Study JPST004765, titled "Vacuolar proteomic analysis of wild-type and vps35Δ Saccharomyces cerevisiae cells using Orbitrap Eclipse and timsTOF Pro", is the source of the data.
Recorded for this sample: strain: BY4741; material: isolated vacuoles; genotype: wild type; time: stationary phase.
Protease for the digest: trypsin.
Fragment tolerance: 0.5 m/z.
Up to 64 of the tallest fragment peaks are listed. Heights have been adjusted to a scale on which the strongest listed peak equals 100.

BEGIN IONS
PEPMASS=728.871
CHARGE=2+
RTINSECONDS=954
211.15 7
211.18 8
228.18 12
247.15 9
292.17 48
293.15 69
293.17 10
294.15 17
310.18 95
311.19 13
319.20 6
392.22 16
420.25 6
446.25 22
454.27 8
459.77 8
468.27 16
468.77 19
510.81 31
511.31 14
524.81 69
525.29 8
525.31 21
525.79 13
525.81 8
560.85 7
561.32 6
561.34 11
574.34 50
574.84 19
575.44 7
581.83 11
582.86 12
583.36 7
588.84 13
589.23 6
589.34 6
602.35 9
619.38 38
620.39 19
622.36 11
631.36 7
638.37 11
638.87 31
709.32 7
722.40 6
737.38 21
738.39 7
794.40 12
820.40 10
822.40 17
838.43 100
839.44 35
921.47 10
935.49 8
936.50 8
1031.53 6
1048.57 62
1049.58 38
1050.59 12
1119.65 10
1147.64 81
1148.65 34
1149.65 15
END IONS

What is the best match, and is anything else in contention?
IIEEHDTPLVQY
ID confidence: 99%
Close rivals: none close

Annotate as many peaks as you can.
292.17	y2-H2O
293.15	y2-NH3
310.18	y2
392.22	y3-NH3
468.27	b8^2+ or b4-NH3
524.81	b9^2+
574.34	b10^2+
602.35	y5-NH3
619.38	y5
620.39	y5 M+1
622.36	b5
638.37	b11^2+
709.32	a6
737.38	b6
738.39	b6 M+1
820.40	b7-H2O
838.43	b7
839.44	b7 M+1
935.49	b8
1031.53	b9-NH3
1048.57	b9
1049.58	b9 M+1
1119.65	a10
1147.64	b10
1148.65	b10 M+1